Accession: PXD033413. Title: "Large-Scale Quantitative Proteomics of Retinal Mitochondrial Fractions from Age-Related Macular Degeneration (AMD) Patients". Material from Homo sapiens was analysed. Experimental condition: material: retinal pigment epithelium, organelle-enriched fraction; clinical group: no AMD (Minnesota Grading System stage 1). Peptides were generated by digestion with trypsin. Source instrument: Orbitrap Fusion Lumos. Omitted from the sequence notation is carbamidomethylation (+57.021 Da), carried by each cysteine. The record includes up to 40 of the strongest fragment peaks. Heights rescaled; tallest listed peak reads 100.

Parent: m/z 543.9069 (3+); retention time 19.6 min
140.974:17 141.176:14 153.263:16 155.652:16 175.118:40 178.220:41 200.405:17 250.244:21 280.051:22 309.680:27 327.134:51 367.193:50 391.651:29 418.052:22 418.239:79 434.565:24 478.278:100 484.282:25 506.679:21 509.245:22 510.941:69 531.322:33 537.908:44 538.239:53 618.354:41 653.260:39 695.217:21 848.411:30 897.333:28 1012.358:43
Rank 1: RHDEDEDDSLKDR (prob. 99%)
Mods: none | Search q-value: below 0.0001 | Source protein: Protein furry homolog-like (FRYL, O94915) | Precursor neutral mass: 1628.699 Da | Order not shown by the fragments: R1-E4, K11-D12
Ion assignments:
140.974 17 ?
141.176 14 ?
153.263 16 ?
155.652 16 ?
175.118 40 y(1)
178.220 41 ?
200.405 17 ?
250.244 21 ?
280.051 22 ?
309.680 27 y(5)^2
327.134 51 b(5)^2
367.193 50 y(6)^2
391.651 29 b(6)^2
418.052 22 ?
418.239 79 y(3)
434.565 24 ?
478.278 100 ?
484.282 25 ?
506.679 21 b(8)^2
509.245 22 ?
510.941 69 ?
531.322 33 y(4)
537.908 44 precursor-H2O^3
538.239 53 b(4)
618.354 41 y(5)
653.260 39 b(5)
695.217 21 ?
848.411 30 y(7)
897.333 28 b(7)
1012.358 43 b(8)